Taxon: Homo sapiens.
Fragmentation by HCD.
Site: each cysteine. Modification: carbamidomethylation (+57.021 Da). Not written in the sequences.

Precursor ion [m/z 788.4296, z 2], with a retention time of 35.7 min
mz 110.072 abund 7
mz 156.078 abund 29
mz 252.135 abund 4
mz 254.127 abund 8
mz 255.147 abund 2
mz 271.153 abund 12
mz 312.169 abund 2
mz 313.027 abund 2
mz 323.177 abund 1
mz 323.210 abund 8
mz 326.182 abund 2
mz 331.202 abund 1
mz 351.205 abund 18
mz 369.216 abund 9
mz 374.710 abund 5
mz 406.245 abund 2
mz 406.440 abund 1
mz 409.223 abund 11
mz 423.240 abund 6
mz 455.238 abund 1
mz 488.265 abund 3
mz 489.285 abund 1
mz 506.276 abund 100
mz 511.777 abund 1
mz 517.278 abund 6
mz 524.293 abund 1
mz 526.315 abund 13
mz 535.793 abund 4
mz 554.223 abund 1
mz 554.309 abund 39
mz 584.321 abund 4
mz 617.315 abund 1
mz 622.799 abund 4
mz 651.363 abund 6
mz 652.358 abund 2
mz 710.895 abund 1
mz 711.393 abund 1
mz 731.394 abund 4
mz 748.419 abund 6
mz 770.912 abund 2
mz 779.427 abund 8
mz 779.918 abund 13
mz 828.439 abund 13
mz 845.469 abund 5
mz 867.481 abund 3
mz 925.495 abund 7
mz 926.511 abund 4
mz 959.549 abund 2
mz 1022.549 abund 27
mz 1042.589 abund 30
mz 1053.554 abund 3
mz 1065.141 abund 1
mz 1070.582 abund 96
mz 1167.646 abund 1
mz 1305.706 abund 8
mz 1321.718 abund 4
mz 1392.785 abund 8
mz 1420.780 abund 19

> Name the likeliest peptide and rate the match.
1. NRPSVPPPPQPPGVH: 99%

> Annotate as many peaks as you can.
506.276 y5+ | 1070.582 b10+ | 554.309 b5+ | 1042.589 a10+ | 156.078 y1+ | 1022.549 y10+ | 1420.780 b14+ | 351.205 int. PPGV | 526.315 a5+ | 828.439 y8+ | 779.918 precursor-NH3++ | 271.153 b2+ | 409.223 y4+ | 779.427 precursor-H2O++ | 254.127 b2-NH3+ | 1392.785 a14+ | 1305.706 y13+ | 110.072 immonium H | 925.495 y9+ | 423.240 b8++ | 651.363 b6+ | 517.278 int. PPPPQ | 748.419 b7+ | 845.469 b8+ | 374.710 b7++ | 731.394 y7+ | 535.793 b10++ | 252.135 int. PPG | 584.321 b11++ | 1321.718 b13+ | 1053.554 b10-NH3+ | 255.147 y2+ | 312.169 y3+ | 652.358 b13-H2O++ | 455.238 b4+ | 1167.646 b11+ | 711.393 b14++ iso1 | 323.177 int. PPQ | 710.895 b14++ | 511.777 y10++

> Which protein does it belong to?
Rho GTPase-activating protein 17 (ARHGAP17, Q68EM7), residues 805 to 819.

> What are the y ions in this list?
y1, y2, y3, y4, y5, y7, y8, y9, y10 and y13.

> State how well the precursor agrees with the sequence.
We calculate m/z 788.4232, so the error is +8.2 ppm.

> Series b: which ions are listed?
b2, b4, b5, b6, b7, b8, b10, b11, b13 and b14.